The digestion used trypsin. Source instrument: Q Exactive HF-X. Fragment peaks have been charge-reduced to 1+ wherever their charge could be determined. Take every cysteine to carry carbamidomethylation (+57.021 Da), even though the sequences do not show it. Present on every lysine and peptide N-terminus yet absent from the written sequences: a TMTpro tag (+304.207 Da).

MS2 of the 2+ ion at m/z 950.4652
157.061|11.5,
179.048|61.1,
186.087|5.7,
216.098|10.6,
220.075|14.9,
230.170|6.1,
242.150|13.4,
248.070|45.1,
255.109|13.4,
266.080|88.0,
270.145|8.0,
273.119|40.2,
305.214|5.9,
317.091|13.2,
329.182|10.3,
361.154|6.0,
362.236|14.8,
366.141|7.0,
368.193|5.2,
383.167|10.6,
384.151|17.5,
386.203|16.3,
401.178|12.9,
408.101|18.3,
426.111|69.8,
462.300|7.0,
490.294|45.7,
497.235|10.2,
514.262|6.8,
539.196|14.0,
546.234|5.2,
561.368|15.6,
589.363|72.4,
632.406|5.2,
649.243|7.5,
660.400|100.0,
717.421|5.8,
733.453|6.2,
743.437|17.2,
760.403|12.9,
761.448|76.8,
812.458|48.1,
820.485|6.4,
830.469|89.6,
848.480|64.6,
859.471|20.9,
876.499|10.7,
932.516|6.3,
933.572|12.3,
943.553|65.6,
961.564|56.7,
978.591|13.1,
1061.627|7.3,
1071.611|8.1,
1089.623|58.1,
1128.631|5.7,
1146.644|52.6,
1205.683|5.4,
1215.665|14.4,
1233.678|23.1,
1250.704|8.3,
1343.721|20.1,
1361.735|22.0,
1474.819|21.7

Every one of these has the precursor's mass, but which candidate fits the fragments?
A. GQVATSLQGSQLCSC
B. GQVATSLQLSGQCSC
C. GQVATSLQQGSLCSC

GQVATSLQGSQLCSC, choice A. Matches (b and y ions) = 16 for A, 12 for B and 14 for C.

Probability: 0.99
Interpreted peaks:
- 179.048: y1 +C
- 266.080: y2 +S
- 426.111: y3 +C
- 539.196: y4 +L
- 362.236: b1 +G
- 490.294: b2 +Q
- 589.363: b3 +V
- 660.400: b4 +A
- 761.448: b5 +T
- 848.480: b6 +S
- 961.564: b7 +L
- 1089.623: b8 +Q
- 1146.644: b9 +G
- 1233.678: b10 +S
- 1361.735: b11 +Q
- 1474.819: b12 +L
- 248.070: y2-H2O
- 408.101: y3-H2O
- 649.243: y5-H2O
- 743.437: b5-H2O
- 830.469: b6-H2O
- 943.553: b7-H2O
- 1071.611: b8-H2O
- 1128.631: b9-H2O
- 1215.665: b10-H2O
- 1343.721: b11-H2O
- 462.300: a2
- 561.368: a3
- 632.406: a4
- 733.453: a5
- 820.485: a6
- 933.572: a7
- 1061.627: a8
- 1205.683: a10
- 186.087: int QG
- 216.098: int SQ
- 242.150: int LQ
- 255.109: int QGS-H2O
- 273.119: int QGS
- 329.182: int SLQ
- 361.154: int LCS
- 386.203: int SLQG
- 401.178: int QGSQ
- 305.214: whole tag